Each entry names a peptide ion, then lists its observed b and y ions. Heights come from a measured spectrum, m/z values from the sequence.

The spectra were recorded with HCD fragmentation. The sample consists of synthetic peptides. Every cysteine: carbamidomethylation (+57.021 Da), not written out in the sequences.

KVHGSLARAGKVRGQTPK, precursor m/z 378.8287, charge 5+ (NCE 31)
147.113	228	y1
183.118	145	b3++
211.629	19	b4++
228.171	26	b2
237.140	475	y4++
244.166	573	y2
255.145	14	b5++
324.198	13	y9+++
343.701	13	y6++
345.213	39	y3
347.877	18	y10+++
365.230	84	b3
369.224	66	b11+++
393.235	172	y7++
399.911	62	y11+++
422.251	31	b4
423.590	689	y12+++
425.256	42	b8++
457.283	31	y8++
461.284	528	y13+++
473.288	72	b14+++
485.793	52	y9++
489.286	59	b10++
490.295	420	y14+++
509.302	999	y15+++
515.974	61	b15+++
521.312	82	y10++
530.293	48	y5
549.657	73	b16+++
554.989	211	y16+++
599.362	155	y11++
634.881	21	y12++
691.423	35	y13++
763.450	36	y15++

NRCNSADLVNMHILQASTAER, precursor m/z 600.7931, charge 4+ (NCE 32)
175.119	467	y1
216.095	63	b3++
271.151	95	b2
282.143	53	y5++
304.162	90	y2
316.632	369	b5++
352.151	57	b6++
375.199	315	y3
409.664	187	b7++
431.182	71	b3
466.206	70	b8++
476.246	418	y4
545.225	268	b4
563.278	758	y5
619.316	39	y17+++
628.824	109	y11++
632.257	342	b5
634.315	635	y6
642.309	52	b17+++
657.330	81	y18+++
685.846	467	y12++
703.294	229	b6
706.812	296	b12++
735.380	524	y13++
762.374	419	y7
763.354	378	b13++
791.922	310	y14++
818.321	999	b7
819.896	215	b14++
849.436	568	y15++
875.458	659	y8
883.925	93	b15++
884.954	94	y16++
919.443	60	b16++
931.405	328	b8
988.542	286	y9
1013.483	67	b18++
1125.601	197	y10

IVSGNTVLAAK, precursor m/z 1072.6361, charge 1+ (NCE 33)
147.113	91	y1
213.160	161	b2
218.150	200	y2
289.187	313	y3
300.192	61	b3
357.213	37	b4
402.271	999	y4
471.256	170	b5
501.340	379	y5
572.304	856	b6
602.387	260	y6
671.372	435	b7
716.430	77	y7
773.452	161	y8
784.456	169	b8
855.493	157	b9
860.484	414	y9
926.531	65	b10
959.552	69	y10

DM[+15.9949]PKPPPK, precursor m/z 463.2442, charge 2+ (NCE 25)
147.113	23	y1
244.166	110	y2
263.070	506	b2
332.213	137	y6++
341.218	52	y3
341.665	209	b6++
390.191	63	b7++
405.731	201	y7++
438.271	490	y4
566.366	26	y5
585.270	60	b5
663.419	999	y6
682.323	54	b6

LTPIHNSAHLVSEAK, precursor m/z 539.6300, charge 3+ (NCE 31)
147.113	114	y1
215.139	253	b2
218.150	329	y2
347.193	14	y3
392.222	85	y7++
427.740	9	y8++
434.225	153	y4
471.256	11	y9++
486.257	42	b9++
528.278	130	y10++
533.293	179	y5
542.799	16	b10++
592.333	11	b11++
596.807	999	y11++
646.377	190	y6
653.349	195	y12++
701.875	865	y13++
752.399	48	y14++
783.436	79	y7
854.473	31	y8
941.505	97	y9
1055.548	141	y10
1192.607	56	y11

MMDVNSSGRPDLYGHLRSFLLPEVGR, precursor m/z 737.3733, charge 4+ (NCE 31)
175.119	34	y1
232.140	5	y2
263.088	168	b2
279.156	38	y5++
331.209	85	y3
335.698	5	y6++
378.115	300	b3
460.251	4	y4
475.277	9	y12+++
477.184	21	b4
557.304	64	y5
643.883	7	y11++
657.027	9	y17+++
670.388	8	y6
712.412	8	y12++
728.068	46	y19+++
740.923	18	y13++
757.078	88	y20+++
786.089	187	y21+++
822.454	26	y14++
824.103	474	y22+++
857.126	262	y23+++
878.996	70	y15++
895.468	999	y24+++
936.510	13	y16++
939.148	386	y25+++
985.036	40	y17++
1017.573	11	y9

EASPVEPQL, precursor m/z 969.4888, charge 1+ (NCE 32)
132.102	3	y1
201.087	6	b2
260.160	137	y2
288.119	40	b3
357.213	999	y3
484.240	59	b5
486.256	47	y4
613.283	85	b6
682.377	112	y6
769.409	25	y7
838.394	8	b8